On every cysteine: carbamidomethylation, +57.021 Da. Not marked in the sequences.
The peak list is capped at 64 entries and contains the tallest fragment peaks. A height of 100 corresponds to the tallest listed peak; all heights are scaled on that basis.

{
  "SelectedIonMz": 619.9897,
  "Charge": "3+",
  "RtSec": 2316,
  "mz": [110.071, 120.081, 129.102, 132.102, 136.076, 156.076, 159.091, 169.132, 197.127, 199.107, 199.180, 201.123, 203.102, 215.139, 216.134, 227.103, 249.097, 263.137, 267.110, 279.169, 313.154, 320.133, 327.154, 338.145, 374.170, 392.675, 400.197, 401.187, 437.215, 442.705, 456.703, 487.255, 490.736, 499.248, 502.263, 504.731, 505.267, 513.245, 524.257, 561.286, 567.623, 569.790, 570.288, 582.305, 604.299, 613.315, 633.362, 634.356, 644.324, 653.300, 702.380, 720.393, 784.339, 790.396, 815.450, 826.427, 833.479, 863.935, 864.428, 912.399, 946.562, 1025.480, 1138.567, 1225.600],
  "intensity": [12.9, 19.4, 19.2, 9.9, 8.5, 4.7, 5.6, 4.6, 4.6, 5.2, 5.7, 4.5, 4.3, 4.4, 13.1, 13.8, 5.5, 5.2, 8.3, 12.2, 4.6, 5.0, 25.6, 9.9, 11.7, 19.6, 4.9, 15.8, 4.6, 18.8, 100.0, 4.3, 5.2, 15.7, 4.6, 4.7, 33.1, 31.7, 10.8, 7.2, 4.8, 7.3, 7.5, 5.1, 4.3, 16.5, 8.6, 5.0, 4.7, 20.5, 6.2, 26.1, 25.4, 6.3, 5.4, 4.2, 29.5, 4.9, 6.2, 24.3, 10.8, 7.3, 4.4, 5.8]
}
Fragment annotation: 110.071 -> imm. H, 120.081 -> imm. F, 132.102 -> y1, 199.107 -> int. PE-CO, 201.123 -> int. LS, 203.102 -> a2, 216.134 -> int. SK, 227.103 -> int. PE, 249.097 -> int. HE-H2O, 267.110 -> int. HE, 279.169 -> y2, 327.154 -> b5(2+), 374.170 -> int. PEF, 392.675 -> b6(2+), 456.703 -> b7(2+), 487.255 -> y4-H2O, 502.263 -> int. KPEF, 504.731 -> b8-NH3(2+), 505.267 -> y4, 513.245 -> b8(2+), 524.257 -> b4, 569.790 -> b9(2+), 570.288 -> b9(2+) iso1, 604.299 -> b10-H2O(2+), 633.362 -> y5, 653.300 -> b5, 702.380 -> y6-H2O, 720.393 -> y6, 784.339 -> b6, 790.396 -> b13(2+), 833.479 -> y7, 863.935 -> b14(2+), 912.399 -> b7, 946.562 -> y8, 1025.480 -> b8, 1138.567 -> b9, 1225.600 -> b10
Call: TERHEMQILSKPEFI (confidence 0.99)
PTMs: none; Monoisotopic mass: 1856.9455 Da; Precursor error: +1.0 ppm; Share of listed intensity explained: 73%; Bonds covered: 10 of 14; Observed mass: 1856.947 Da; Order not shown by the fragments: T1-H4, P12-E13

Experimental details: Conditions of this sample: run type: standard. Method used for fragmentation: HCD. The peptides are synthetic standards.